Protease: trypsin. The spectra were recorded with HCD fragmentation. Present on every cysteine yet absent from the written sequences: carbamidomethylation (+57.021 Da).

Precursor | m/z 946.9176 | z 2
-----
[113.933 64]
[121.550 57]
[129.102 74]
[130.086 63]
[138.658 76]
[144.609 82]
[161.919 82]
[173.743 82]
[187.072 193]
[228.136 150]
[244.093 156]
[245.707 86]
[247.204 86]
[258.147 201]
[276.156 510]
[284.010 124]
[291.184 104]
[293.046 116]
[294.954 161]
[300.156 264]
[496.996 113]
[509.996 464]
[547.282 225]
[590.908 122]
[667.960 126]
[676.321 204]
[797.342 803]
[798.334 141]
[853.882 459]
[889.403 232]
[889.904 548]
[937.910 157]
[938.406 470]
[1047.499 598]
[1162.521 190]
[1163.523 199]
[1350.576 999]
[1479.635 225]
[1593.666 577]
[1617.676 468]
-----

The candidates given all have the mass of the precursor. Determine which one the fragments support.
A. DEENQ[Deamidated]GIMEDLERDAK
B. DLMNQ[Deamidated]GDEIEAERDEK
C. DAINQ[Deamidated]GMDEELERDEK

Answer: C, DAINQ[Deamidated]GMDEELERDEK. Matched b and y ions by option: 1 for A, 5 for B and 13 for C.

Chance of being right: 0.98
Fragment ions: 1350.576: y11, 797.342: y13++, 1047.499: y8, 1593.666: y13, 276.156: y2, 938.406: precursor-NH3++, 1617.676: b14, 853.882: y14++, 300.156: b3, 889.403: y15++, 547.282: y4, 1479.635: y12, 258.147: y2-H2O, 1163.523: y9 iso1, 187.072: b2, 1162.521: y9, 937.910: precursor-H2O++, 244.093: int NQ[Deamidated], 228.136: int IN, 129.102: y1-H2O, 130.086: y1-NH3